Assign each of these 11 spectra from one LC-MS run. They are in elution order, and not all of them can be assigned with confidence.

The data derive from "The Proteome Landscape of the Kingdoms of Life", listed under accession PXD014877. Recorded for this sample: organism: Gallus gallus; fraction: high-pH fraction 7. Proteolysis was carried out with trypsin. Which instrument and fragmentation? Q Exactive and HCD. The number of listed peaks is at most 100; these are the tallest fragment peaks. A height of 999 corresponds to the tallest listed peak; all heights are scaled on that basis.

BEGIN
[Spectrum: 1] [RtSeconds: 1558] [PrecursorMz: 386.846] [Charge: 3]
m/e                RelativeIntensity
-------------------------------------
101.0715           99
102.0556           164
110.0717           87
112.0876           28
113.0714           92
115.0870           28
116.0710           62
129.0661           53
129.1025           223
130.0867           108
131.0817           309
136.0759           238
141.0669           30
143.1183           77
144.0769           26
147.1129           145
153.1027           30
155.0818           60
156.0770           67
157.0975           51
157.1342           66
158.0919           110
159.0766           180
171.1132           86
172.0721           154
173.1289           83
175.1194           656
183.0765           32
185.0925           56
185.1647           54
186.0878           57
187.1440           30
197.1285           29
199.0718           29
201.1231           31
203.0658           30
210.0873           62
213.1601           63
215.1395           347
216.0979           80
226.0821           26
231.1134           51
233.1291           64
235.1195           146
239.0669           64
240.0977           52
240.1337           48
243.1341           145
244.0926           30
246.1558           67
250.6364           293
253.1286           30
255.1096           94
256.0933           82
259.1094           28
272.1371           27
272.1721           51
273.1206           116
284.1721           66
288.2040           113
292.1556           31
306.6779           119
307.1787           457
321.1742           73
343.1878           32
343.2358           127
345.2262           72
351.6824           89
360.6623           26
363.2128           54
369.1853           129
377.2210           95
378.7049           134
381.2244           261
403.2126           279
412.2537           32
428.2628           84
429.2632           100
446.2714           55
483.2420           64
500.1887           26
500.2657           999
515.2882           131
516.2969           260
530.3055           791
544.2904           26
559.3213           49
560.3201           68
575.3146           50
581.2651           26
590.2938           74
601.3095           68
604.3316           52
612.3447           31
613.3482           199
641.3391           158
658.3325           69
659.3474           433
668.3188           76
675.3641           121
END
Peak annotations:
mz,ion
147.11,y1
284.17,y2
381.22,y3
544.29,y4
641.34,y5
321.17,y5++
159.08,b2
273.12,b3
129.10,y1-H2O
130.09,y1-NH3
363.21,y3-H2O
141.07,b2-H2O
255.11,b3-H2O
256.09,b3-NH3
131.08,a2
102.06,E immonium
110.07,H immonium
136.08,Y immonium
Candidates:
1. GTNEDPYPHK with an M+1 precursor - 0.95
Mods: none; Chemical formula: C50H72N14O18; Residues the ladder does not order: G1-T2, E4-D5

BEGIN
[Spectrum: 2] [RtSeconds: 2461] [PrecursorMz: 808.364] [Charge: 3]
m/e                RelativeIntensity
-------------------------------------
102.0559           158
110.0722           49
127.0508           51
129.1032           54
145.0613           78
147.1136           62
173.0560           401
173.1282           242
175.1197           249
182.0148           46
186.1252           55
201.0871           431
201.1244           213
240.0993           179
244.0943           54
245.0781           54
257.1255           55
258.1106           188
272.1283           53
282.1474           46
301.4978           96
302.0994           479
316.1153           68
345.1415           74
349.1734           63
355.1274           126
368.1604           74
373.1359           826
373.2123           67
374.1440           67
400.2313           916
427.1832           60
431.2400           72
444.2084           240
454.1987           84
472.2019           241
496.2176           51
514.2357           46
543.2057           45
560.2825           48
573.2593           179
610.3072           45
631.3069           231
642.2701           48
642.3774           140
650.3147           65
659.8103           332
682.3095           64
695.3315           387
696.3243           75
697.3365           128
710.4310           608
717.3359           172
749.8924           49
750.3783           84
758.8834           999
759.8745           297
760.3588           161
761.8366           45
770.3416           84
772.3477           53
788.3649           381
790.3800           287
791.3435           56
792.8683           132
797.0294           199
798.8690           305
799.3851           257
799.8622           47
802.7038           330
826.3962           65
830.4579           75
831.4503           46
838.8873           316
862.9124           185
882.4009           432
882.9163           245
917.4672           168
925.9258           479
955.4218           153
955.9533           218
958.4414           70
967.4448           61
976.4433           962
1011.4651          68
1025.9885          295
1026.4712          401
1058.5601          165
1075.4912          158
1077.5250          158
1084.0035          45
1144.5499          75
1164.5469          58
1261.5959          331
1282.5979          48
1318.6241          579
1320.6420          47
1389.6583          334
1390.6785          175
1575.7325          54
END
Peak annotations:
mz,ion
175.12,y1
400.23,y3
642.38,y5
830.46,y7
917.47,y8
1077.53,y9
1164.55,y10
1261.60,y11
631.31,y11++
1318.62,y12
659.81,y12++
1389.66,y13
695.33,y13++
1575.73,y15
788.36,y15++
838.89,y16++
882.40,y17++
925.93,y18++
976.44,y19++
1025.99,y20++
173.06,b2
302.10,b3
373.14,b4
472.20,b5
573.26,b6
967.44,y19-H2O++
355.13,b4-H2O
454.20,b5-H2O
642.27,b7-H2O
145.06,a2
345.14,a4
444.21,a5
173.13,int(VT-CO)
201.09,int(EA)
201.12,int(VT)
240.10,int(GEA-H2O)
245.08,int(DE)
258.11,int(GEA)
316.12,int(DEA)
102.06,E immonium
Candidates:
1. GDEAVTSSTGEAGPSC(cam)SSTGK(cam)PQR - 0.75

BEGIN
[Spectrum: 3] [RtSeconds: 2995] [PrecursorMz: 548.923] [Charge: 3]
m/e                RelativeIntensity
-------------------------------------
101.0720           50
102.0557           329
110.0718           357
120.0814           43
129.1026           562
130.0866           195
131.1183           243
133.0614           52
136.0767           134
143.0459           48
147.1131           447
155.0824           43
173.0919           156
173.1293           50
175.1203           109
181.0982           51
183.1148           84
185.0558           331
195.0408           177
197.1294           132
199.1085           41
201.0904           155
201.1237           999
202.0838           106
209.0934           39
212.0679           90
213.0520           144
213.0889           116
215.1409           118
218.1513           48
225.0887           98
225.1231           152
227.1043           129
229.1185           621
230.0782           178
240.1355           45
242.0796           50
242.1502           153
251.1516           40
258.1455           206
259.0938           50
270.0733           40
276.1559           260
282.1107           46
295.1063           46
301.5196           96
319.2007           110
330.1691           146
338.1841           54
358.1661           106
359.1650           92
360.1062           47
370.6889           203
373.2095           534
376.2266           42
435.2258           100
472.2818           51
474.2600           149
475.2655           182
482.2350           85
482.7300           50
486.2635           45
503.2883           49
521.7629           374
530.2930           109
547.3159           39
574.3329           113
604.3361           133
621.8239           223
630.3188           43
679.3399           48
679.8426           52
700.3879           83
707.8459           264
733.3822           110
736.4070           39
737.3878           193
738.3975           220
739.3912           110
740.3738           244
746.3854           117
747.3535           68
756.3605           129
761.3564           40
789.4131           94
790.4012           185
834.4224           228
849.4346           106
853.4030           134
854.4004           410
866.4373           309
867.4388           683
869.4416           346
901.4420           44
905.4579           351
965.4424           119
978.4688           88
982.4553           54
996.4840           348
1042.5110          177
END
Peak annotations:
mz,ion
147.11,y1
276.16,y2
503.29,y4
604.34,y5
733.38,y6
834.42,y7
905.46,y8
1042.51,y9
521.76,y9++
621.82,y11++
679.34,y12++
707.85,y13++
230.08,b2
129.10,y1-H2O
130.09,y1-NH3
258.15,y2-H2O
486.26,y4-NH3
756.36,y14-NH3++
212.07,b2-H2O
213.05,b2-NH3
270.07,b3-NH3
202.08,a2
338.18,int(SLH)
101.07,Q immonium
102.06,E immonium
110.07,H immonium
679.84,y12++ M+1
Candidates:
1. DNGDSLHATETQVEK with an M+1 precursor - 0.99
Mods: none; Chemical formula: C66H106N20O29; Residues the ladder does not order: D1-N2, S5-L6, Q12-V13

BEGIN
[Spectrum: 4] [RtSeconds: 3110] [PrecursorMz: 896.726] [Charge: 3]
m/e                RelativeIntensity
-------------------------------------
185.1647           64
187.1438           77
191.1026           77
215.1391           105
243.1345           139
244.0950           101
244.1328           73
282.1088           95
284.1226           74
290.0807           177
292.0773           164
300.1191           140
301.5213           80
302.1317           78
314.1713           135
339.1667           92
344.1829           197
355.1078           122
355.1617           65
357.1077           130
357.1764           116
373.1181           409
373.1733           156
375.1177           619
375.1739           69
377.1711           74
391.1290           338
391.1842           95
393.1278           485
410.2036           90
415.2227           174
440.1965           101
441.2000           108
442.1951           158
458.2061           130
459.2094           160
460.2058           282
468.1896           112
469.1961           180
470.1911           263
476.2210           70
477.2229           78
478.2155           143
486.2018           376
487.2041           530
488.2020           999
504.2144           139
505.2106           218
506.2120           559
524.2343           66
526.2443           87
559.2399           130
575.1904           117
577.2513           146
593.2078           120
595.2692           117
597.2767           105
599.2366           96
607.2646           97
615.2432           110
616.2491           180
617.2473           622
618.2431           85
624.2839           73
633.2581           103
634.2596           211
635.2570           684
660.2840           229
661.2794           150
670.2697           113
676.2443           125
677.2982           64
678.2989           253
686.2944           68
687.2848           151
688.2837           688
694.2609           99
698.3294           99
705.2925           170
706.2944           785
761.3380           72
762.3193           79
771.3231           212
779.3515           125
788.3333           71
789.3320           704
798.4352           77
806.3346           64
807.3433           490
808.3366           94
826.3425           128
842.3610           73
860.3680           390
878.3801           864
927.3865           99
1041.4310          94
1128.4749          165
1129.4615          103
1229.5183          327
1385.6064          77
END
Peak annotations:
mz,ion
624.28,y6
826.34,y8
927.39,y9
1041.43,y10
1128.47,y11
1229.52,y12
1385.61,y14
244.10,b2
357.18,b3
391.18,y4-NH3
607.26,y6-NH3
808.34,y8-H2O
339.17,b3-H2O
410.20,b4-H2O
842.36,b8-NH3
Candidates:
1. ENLAQESSGQEQGVTSNTSDSESSSK with an M+2 precursor - 0.85
Mods: none; Chemical formula: C103H168N32O52; Residues the ladder does not order: E1-N2, A4-Q12, G13-V14, S19-D20, S21-K26

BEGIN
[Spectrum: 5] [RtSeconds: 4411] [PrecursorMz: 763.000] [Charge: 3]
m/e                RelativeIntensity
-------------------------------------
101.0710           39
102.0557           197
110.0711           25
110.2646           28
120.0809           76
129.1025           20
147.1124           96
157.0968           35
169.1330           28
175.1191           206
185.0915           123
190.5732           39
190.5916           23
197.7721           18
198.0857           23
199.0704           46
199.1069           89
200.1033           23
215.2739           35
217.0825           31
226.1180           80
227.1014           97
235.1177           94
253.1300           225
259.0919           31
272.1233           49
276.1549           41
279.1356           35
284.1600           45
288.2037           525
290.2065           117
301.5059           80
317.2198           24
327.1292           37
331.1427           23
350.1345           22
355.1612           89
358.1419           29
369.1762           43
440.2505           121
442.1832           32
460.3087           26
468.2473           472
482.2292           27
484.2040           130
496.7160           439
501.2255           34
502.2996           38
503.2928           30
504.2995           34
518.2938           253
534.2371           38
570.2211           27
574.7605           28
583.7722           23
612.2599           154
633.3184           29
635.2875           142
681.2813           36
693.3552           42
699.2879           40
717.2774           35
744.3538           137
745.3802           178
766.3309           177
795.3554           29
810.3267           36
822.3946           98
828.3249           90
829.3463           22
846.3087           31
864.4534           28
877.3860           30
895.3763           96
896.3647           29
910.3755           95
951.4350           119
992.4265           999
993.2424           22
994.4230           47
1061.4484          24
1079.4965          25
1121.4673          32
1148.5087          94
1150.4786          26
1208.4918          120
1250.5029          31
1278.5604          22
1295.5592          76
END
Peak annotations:
mz,ion
147.11,y1
276.15,y2
534.24,y4
635.29,y5
766.33,y6
895.38,y7
992.43,y8
496.72,y8++
1121.47,y9
1208.49,y10
910.38,y15++
185.09,b2
272.12,b3
369.18,b4
468.25,b5
693.36,b7
822.39,b8
951.44,b9
1079.50,b10
1295.56,b12
129.10,y1-H2O
1148.51,b11-H2O
1278.56,b12-NH3
157.10,a2
440.25,a5
199.07,int(SE-H2O)
199.11,int(EP-CO)
217.08,int(SE)
226.12,int(PQ)
227.10,int(EP)
259.09,int(EE)
284.16,int(SPV)
355.16,int(PQE)
358.14,int(PEM)
484.20,int(PQEE)
612.26,int(PQEEQ)
699.29,int(PQEEQS)
717.28,int(PEMTEE)
101.07,Q immonium
102.06,E immonium
Candidates:
1. SPSPVPQEEQSEPEMTEEEK - 0.99
Mods: none; Chemical formula: C94H147N23O41S; Residues the ladder does not order: S1-P2, P6-Q7

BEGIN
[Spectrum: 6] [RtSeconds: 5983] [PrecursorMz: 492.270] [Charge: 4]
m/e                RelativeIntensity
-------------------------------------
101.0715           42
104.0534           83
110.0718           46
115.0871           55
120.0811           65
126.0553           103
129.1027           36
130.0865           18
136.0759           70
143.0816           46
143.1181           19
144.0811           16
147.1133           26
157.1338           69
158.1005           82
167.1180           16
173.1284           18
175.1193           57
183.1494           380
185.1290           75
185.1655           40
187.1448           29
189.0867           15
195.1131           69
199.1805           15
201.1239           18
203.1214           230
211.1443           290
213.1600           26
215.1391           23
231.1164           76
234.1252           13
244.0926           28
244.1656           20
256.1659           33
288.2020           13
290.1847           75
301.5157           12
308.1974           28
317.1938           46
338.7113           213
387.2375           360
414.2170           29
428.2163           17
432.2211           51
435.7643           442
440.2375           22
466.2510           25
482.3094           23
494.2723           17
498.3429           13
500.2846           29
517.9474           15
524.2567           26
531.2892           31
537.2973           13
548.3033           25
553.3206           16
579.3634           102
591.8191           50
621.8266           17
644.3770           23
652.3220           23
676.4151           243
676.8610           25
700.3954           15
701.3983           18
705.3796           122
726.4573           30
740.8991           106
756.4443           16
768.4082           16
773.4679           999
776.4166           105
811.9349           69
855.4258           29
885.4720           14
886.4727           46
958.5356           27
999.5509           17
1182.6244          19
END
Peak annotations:
mz,ion
175.12,y1
317.19,y3
432.22,y4
531.29,y5
644.38,y6
958.54,y8
548.30,y9++
1182.62,y10
591.82,y10++
705.38,y13++
740.90,y14++
494.27,y14+++
776.42,y15++
517.95,y15+++
811.93,y16++
231.12,b2
203.12,a2
256.17,int(LAA)
104.05,M immonium
110.07,H immonium
Candidates:
1. MVLAAAGGISHK(cam)ELVDAAR - 0.65
2. MVLAAAGGISHKE(cam)LVDAAR - 0.05
These differ only in where the modification sits.

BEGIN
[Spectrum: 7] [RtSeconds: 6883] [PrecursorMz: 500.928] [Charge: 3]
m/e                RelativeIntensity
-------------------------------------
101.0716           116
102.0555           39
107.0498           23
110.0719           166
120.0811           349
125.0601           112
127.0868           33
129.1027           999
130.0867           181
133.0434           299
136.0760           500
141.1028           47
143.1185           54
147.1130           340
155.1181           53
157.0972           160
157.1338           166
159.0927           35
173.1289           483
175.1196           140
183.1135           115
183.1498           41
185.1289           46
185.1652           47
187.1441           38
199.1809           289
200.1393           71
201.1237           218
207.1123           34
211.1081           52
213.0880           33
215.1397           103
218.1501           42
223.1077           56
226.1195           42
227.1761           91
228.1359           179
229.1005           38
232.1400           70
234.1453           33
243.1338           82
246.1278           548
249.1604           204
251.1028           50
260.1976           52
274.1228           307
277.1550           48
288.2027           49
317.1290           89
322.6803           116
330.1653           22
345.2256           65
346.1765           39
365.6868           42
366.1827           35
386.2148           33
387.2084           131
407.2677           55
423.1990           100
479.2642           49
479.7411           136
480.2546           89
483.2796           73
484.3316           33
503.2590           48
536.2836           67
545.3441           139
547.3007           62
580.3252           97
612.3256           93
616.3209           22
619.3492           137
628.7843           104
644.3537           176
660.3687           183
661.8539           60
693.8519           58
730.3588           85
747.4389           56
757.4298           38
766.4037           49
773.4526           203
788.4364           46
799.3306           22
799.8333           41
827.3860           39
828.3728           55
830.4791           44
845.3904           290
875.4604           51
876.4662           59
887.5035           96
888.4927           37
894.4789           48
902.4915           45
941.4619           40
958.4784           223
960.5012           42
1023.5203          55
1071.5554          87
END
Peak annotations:
mz,ion
147.11,y1
218.15,y2
183.11,y3++
479.26,y4
616.32,y5
730.36,y6
365.69,y6++
845.39,y7
423.20,y7++
958.48,y8
479.74,y8++
1071.56,y9
536.28,y9++
157.10,b2
317.13,b3
130.09,y1-NH3
200.14,y2-H2O
201.12,y2-NH3
129.10,a2
387.21,int(C(cam)LI)
110.07,H immonium
120.08,F immonium
133.04,C(cam) immonium
Candidates:
1. GVC(cam)LILN(deam)NHNFAK - 0.95
Mods: carbamidomethylation on C3 and deamidation on N7; Chemical formula: C66H105N19O19S; Residues the ladder does not order: G1-V2

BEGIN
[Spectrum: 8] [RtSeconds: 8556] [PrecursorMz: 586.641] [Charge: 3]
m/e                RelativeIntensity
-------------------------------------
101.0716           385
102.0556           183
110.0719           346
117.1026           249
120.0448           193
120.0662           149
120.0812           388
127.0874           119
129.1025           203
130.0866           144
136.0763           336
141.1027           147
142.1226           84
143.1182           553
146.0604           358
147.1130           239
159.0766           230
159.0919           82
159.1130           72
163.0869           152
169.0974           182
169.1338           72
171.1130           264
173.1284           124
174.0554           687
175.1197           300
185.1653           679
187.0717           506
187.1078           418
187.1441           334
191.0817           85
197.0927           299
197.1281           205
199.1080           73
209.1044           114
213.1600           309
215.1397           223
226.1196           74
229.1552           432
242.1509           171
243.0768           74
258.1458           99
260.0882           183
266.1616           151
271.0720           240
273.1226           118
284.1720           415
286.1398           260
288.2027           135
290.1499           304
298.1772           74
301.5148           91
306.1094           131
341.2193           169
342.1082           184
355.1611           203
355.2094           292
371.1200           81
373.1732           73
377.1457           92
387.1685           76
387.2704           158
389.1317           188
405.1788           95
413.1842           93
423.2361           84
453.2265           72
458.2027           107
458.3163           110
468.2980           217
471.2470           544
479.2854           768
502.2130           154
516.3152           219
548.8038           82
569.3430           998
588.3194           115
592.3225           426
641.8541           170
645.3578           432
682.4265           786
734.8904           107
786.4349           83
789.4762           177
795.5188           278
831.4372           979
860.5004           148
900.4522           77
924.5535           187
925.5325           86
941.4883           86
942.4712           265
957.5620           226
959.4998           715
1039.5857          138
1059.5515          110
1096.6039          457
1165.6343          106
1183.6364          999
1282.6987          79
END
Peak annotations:
mz,ion
147.11,y1
284.17,y2
355.21,y3
468.30,y4
569.34,y5
682.43,y6
795.52,y7
924.55,y8
1039.59,y9
1096.60,y10
548.80,y10++
1183.64,y11
592.32,y11++
1282.70,y12
641.85,y12++
734.89,y14++
290.15,b2
405.18,b3
129.10,y1-H2O
130.09,y1-NH3
266.16,y2-H2O
1165.63,y11-H2O
387.17,b3-H2O
458.20,b4-H2O
258.15,int(AVS)
260.09,int(SGD)
286.14,int(DAV)
373.17,int(DAVS)
377.15,int(W(kyn)DA)
389.13,int(SGDE)
423.24,int(TLAH)
471.25,int(DELI)
102.06,E immonium
110.07,H immonium
159.09,W immonium
Candidates:
1. VW(kyn)DAVSGDELITLAHK - 0.85
Mods: oxidation to kynurenine on W2; Chemical formula: C78H124N20O26; Residues the ladder does not order: V1-W2

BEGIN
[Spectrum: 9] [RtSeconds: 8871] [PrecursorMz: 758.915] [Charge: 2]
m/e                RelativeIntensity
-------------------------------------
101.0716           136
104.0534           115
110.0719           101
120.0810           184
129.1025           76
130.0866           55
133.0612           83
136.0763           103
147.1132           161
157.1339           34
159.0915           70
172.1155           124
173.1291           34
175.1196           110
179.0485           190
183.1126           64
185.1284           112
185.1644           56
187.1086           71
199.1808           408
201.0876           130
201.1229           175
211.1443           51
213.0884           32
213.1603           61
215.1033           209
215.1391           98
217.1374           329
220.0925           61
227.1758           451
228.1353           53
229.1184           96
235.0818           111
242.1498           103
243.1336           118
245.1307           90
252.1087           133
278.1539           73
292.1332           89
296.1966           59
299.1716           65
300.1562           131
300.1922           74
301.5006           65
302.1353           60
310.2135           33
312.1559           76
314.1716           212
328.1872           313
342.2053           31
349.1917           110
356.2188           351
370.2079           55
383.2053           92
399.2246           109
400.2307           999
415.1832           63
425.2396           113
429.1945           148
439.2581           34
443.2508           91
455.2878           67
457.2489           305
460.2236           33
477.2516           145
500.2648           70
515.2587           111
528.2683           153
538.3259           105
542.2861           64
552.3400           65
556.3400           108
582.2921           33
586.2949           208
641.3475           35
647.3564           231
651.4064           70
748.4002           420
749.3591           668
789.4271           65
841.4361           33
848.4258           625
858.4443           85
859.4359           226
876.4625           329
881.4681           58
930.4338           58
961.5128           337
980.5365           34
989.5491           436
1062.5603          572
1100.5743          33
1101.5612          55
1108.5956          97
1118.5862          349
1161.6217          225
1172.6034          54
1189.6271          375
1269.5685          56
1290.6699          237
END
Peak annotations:
mz,ion
175.12,y1
400.23,y3
515.26,y4
586.29,y5
749.36,y6
848.43,y7
961.51,y8
1062.56,y9
1161.62,y10
1290.67,y11
227.18,b2
356.22,b3
455.29,b4
556.34,b5
383.21,y3-NH3
538.33,b5-H2O
651.41,b6-H2O
199.18,a2
342.21,int(LEV)
443.25,int(LEVT)
101.07,Q immonium
136.08,Y immonium
Candidates:
1. LLEVTLVYADPQR - 0.90
Mods: none; Chemical formula: C69H113N17O21; Residues the ladder does not order: P11-Q12

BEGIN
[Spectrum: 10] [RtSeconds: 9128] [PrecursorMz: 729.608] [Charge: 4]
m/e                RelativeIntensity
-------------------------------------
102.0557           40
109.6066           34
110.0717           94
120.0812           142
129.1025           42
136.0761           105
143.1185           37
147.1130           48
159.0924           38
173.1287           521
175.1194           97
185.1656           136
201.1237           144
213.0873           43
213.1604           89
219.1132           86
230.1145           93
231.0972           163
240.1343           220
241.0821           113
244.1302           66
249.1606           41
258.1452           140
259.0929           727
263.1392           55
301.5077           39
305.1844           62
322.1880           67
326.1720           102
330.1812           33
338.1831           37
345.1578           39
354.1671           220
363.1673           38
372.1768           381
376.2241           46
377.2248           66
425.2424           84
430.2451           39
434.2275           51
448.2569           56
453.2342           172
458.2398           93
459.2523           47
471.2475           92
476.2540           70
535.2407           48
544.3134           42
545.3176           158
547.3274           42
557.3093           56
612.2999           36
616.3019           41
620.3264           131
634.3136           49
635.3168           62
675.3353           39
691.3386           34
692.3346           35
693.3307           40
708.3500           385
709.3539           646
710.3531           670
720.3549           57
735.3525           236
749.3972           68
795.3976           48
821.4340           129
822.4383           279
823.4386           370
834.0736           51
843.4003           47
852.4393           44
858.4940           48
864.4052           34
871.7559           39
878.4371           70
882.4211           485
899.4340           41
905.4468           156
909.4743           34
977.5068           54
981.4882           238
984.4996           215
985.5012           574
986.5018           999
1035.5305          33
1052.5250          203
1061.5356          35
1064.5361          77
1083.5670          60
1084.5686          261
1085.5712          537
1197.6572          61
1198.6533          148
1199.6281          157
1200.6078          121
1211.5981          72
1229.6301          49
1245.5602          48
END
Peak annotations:
mz,ion
175.12,y1
322.19,y2
749.40,y6
878.44,y7
977.51,y8
1064.54,y9
1211.60,y10
909.47,y15++
1035.53,y17++
834.07,y20+++
201.12,b2
338.18,y5-NH3++
173.13,a2
102.06,E immonium
110.07,H immonium
120.08,F immonium
159.09,W immonium
Candidates:
1. SLTNDWEDHLAVK(cm)HFSVEGQLEFR - 0.35

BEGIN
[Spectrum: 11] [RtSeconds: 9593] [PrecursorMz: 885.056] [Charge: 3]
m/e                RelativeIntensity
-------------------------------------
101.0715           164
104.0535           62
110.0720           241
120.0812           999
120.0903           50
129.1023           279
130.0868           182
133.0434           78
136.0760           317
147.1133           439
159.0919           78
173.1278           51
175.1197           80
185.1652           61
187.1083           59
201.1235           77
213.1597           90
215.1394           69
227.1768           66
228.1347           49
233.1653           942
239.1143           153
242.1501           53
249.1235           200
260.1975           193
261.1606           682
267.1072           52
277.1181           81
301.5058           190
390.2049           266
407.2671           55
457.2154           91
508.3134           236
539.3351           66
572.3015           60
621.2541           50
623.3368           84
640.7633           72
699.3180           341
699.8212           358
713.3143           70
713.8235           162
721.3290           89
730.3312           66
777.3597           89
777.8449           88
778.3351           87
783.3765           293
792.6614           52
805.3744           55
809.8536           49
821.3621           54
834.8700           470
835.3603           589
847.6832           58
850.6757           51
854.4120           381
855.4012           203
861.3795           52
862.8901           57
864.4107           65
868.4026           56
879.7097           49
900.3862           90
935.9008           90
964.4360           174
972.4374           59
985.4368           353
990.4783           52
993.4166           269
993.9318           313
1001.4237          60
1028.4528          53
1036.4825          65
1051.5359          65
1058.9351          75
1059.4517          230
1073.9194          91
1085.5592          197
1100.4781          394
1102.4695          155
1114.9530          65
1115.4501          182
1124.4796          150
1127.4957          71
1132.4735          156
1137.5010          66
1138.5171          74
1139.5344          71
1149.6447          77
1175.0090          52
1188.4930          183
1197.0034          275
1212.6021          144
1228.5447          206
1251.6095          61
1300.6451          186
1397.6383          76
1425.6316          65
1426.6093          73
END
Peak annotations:
mz,ion
147.11,y1
260.20,y2
407.27,y3
508.31,y4
623.34,y5
783.38,y6
854.41,y7
985.44,y8
1100.48,y9
1228.54,y10
809.85,y14++
993.42,y17++
1058.94,y18++
1132.47,y19++
1197.00,y20++
261.16,b2
390.20,b3
805.37,b6
1425.63,b12
713.31,b12++
777.36,b13++
834.87,b14++
900.39,b15++
935.90,b16++
129.10,y1-H2O
130.09,y1-NH3
1114.95,b19-H2O++
1115.45,b19-NH3++
1188.49,b20-H2O++
233.17,a2
1397.64,a12
228.13,int(VQ)
239.11,int(TH)
249.12,int(TF)
267.11,int(HE)
277.12,int(FE)
101.07,Q immonium
104.05,M immonium
110.07,H immonium
120.08,F immonium
133.04,C(cam) immonium
Candidates:
1. LFEFMHETHD(-h2o)GVQDMAC(cam)DTFIK - 0.75
2. LFEFMHET(-h2o)HDGVQDMAC(cam)DTFIK - 0.05
These differ only in where the modification sits.